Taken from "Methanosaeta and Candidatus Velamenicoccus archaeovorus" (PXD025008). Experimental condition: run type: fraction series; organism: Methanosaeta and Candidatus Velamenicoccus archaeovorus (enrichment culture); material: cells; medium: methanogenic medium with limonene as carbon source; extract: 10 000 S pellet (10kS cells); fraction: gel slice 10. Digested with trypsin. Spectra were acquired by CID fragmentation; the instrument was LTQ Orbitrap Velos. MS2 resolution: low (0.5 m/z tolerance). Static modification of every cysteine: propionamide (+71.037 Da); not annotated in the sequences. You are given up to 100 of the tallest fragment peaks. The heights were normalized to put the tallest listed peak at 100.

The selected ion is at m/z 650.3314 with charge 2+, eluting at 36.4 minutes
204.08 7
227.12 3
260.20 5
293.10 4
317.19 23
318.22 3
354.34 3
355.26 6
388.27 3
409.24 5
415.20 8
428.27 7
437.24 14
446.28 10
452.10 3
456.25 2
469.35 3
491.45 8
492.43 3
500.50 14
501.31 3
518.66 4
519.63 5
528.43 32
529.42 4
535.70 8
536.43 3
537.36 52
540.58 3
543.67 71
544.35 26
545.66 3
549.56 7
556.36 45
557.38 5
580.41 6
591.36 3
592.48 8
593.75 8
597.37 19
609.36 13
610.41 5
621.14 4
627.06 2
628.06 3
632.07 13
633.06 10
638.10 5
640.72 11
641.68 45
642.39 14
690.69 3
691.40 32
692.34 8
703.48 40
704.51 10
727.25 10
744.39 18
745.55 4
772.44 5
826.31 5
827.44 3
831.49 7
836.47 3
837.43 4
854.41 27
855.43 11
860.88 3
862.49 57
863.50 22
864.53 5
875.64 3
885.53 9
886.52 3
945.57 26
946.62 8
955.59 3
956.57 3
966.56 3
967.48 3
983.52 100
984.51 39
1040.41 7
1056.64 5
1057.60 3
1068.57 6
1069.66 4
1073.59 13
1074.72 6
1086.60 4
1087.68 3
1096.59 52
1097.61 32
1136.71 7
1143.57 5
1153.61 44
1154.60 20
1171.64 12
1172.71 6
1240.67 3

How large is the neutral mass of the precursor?
Take the m/z, subtract 1.00728, multiply what remains by 2, and you get 1298.648 Da.

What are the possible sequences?
REELYYELGK (firm, 99%)

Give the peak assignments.
b(7): 983.52
b(8): 1096.59
precursor-H2O(2+): 641.68
b(9): 1153.61
b(7) iso1: 984.51
b(5): 691.40
b(8) iso1: 1097.61
b(4): 528.43
b(6): 854.41
y(3): 317.19
b(9) iso1: 1154.60
y(5): 609.36
b(6) iso1: 855.43
y(4): 446.28
y(7): 885.53
b(3): 415.20
b(5) iso1: 692.34
y(4)-H2O: 428.27
a(8): 1068.57
y(6): 772.44
y(5) iso1: 610.41
y(9): 1143.57
b(4) iso1: 529.42
b(6)-NH3: 837.43
y(7) iso1: 886.52
b(7)-NH3: 966.56
y(5)-H2O: 591.36
b(6)-H2O: 836.47

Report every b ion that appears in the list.
b3, b4, b5, b6, b7, b8 and b9.

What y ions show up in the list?
y3, y4, y5, y6, y7 and y9.

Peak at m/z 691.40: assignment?
The peak at m/z 691.40 is the ion b(5), which here means the first 5 residues (REELY), charge 1+.